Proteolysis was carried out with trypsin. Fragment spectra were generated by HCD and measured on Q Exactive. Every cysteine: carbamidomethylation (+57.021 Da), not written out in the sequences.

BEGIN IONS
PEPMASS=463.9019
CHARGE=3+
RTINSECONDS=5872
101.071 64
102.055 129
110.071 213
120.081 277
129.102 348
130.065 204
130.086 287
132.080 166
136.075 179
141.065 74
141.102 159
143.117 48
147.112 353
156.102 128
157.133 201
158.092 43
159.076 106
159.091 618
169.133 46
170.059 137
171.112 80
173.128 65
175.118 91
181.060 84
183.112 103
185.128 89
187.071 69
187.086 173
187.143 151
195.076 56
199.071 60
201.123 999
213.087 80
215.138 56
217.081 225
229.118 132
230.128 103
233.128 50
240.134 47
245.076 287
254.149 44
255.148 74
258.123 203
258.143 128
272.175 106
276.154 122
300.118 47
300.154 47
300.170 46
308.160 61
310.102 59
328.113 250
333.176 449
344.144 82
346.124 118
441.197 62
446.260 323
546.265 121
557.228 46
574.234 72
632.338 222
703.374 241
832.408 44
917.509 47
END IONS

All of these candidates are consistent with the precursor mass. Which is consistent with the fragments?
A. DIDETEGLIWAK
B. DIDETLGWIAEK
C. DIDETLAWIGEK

Best fit: C
Matched b and y ions per candidate: 5 for A, 7 for B and 10 for C.

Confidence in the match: 0.99
Assigned peaks:
imm. E 102.055
y1-H2O 129.102
y1-NH3 130.086
IG-CO internal 143.117
y1 147.112
LA-CO internal 157.133
GE-CO internal 159.076
imm. W 159.091
IG internal 171.112
LA internal 185.128
GE internal 187.071
TL-CO internal 187.143
a2 201.123
TL internal 215.138
DE-CO internal 217.081
b2 229.118
AW-CO internal 230.128
DE internal 245.076
AW internal 258.123
y2-H2O 258.143
WI-CO internal 272.175
y2 276.154
IGE internal 300.154
WI internal 300.170
y5-NH3++ 308.160
DET-H2O internal 328.113
y3 333.176
b3 344.144
DET internal 346.124
y4 446.260
b5 574.234
y5 632.338
y6 703.374
y8 917.509